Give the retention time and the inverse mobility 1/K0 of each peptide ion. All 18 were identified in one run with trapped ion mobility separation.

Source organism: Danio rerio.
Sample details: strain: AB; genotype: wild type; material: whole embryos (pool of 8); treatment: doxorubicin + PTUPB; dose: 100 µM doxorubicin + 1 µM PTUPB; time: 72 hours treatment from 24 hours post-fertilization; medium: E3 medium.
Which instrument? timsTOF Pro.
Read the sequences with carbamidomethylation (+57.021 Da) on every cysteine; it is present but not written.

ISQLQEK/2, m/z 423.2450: 20.1 min, 1/K0 0.757
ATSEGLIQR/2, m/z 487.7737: 24.8 min, 1/K0 0.802
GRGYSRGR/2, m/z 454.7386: 18.7 min, 1/K0 0.770
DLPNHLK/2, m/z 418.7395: 23.1 min, 1/K0 0.749
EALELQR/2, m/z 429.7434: 27.2 min, 1/K0 0.755
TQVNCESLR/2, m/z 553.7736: 22.9 min, 1/K0 0.837
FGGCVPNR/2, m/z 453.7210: 23.4 min, 1/K0 0.753
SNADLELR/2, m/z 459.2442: 27.1 min, 1/K0 0.794
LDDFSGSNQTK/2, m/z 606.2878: 22.9 min, 1/K0 0.860
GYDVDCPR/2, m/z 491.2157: 23.1 min, 1/K0 0.788
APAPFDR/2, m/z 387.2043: 25.4 min, 1/K0 0.736
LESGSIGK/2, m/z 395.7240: 20.1 min, 1/K0 0.731
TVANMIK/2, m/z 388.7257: 26.7 min, 1/K0 0.722
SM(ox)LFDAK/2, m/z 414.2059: 27.7 min, 1/K0 0.762
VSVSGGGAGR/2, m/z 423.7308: 18.0 min, 1/K0 0.746
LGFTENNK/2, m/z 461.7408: 25.6 min, 1/K0 0.757
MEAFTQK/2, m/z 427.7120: 23.7 min, 1/K0 0.757
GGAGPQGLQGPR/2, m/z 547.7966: 23.8 min, 1/K0 0.833